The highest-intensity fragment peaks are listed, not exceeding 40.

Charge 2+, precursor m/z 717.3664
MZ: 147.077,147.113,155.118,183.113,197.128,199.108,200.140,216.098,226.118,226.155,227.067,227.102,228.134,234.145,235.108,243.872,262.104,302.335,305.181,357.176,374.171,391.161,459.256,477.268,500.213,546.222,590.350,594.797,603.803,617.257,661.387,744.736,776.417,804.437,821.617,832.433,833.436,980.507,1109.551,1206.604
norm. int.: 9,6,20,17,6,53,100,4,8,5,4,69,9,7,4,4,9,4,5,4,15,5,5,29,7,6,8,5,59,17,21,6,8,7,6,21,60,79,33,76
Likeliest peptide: NLPEFGDAIATASK (prob. 0.99)
Mods: none | Precursor error: -1.1 ppm | Share of listed intensity explained: 83% | Backbone bonds with an ion: 11 of 13 | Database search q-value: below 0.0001 | Protein's organism: Mus musculus | Precursor neutral mass: 1432.718 Da | Residues the ladder does not order: N1-L2, A10-T11
Assignments: 147.113 -> y1, 199.108 -> internal-PE-CO, 200.140 -> a2, 227.102 -> internal-PE, 228.134 -> b2, 234.145 -> y2, 305.181 -> y3, 357.176 -> internal-GDAI, 374.171 -> internal-PEF, 391.161 -> internal-FGDA, 459.256 -> y5-H2O, 477.268 -> y5, 546.222 -> internal-PEFGD, 590.350 -> y6, 594.797 -> y12-H2O^2, 603.803 -> y12^2, 617.257 -> internal-PEFGDA, 661.387 -> y7, 776.417 -> y8, 833.436 -> y9, 980.507 -> y10, 1109.551 -> y11, 1206.604 -> y12

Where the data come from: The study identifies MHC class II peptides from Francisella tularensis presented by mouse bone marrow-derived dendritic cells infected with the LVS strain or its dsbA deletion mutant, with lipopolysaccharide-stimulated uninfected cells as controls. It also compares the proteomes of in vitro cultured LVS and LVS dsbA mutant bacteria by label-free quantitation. Peptides analyzed as is, no protease digest. The instrument in this experiment was Q Exactive.